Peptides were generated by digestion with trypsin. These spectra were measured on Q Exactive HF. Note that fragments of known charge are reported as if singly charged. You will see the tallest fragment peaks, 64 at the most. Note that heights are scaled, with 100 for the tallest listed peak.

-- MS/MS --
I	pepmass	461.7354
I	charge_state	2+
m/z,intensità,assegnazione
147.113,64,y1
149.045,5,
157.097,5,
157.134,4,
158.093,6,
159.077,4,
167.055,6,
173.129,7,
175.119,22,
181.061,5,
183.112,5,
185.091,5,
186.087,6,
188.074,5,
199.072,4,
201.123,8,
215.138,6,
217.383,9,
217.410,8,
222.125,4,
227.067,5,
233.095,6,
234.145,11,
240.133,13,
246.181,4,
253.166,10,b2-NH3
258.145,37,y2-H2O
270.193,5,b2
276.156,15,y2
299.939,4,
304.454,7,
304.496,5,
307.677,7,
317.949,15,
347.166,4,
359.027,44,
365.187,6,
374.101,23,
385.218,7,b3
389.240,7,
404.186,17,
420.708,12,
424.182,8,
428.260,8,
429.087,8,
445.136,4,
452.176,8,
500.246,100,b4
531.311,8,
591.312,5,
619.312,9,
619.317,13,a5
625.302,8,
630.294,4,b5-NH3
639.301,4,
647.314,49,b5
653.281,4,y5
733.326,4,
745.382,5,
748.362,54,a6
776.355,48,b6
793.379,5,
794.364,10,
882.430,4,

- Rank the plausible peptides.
  LRDDFEK
Match probability: 99%

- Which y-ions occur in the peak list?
  y1, y2 and y5.